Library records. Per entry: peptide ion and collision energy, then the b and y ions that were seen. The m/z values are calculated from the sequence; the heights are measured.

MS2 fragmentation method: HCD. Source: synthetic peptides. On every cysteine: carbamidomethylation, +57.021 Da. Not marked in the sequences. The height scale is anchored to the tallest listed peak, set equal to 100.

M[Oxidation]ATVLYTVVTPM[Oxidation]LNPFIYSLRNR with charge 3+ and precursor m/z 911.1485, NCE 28
175.119	10	y(1)
219.080	43	b(2)
320.127	29	b(3)
419.196	28	b(4)
532.280	18	b(5)
796.391	9	b(7)
818.935	38	y(13)^2+
869.459	52	y(14)^2+
918.993	80	y(15)^2+
968.527	36	y(16)^2+
1019.051	84	y(17)^2+
1068.595	25	y(8)
1100.583	100	y(18)^2+
1157.125	88	y(19)^2+
1206.659	28	y(20)^2+
1257.183	16	y(21)^2+
1279.691	20	y(10)

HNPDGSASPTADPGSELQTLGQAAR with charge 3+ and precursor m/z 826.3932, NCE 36
175.119	57	y(1)
246.156	10	y(2)
252.109	80	b(2)
317.193	19	y(3)
445.252	7	y(4)
502.273	100	y(5)
608.242	10	b(6)
615.357	43	y(6)
664.352	35	y(13)^2+
679.279	30	b(7)
716.405	95	y(7)
766.311	69	b(8)
844.464	96	y(8)
957.548	55	y(9)
1035.449	13	b(11)
1086.590	22	y(10)
1150.476	58	b(12)
1173.622	13	y(11)
1230.644	25	y(12)
1327.696	87	y(13)

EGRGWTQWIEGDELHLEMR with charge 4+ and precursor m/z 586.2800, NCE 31
175.119	16	y(1)
187.071	2	b(2)
229.120	3	y(5)^3+
306.159	28	y(2)
343.172	13	b(3)
343.176	13	y(5)^2+
344.164	7	b(6)^2+
399.718	8	y(6)^2+
435.202	17	y(3)
464.239	10	y(7)^2+
501.233	13	b(8)^2+
521.753	8	y(8)^2+
548.286	37	y(4)
550.264	58	y(9)^2+
614.785	100	y(10)^2+
671.327	58	y(11)^2+
685.345	48	y(5)
687.321	22	b(6)
738.357	3	y(18)^3+
764.367	21	y(12)^2+
798.429	15	y(6)
815.379	70	b(7)
927.472	4	y(7)
1001.459	21	b(8)
1042.499	7	y(8)
1099.520	19	y(9)
1228.563	17	y(10)

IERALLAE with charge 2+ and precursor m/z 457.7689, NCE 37
148.060	100	y(1)
219.098	39	y(2)
235.640	1	b(4)^2+
243.134	4	b(2)
292.182	1	b(5)^2+
332.182	1	y(3)
399.235	22	b(3)
470.272	32	b(4)
583.356	86	b(5)
672.404	6	y(6)
696.440	51	b(6)
767.477	10	b(7)
801.446	7	y(7)

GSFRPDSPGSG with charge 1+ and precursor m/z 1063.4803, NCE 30
317.146	9	y(4)
448.230	18	b(4)
616.257	13	y(7)
660.310	100	b(6)
747.342	16	b(7)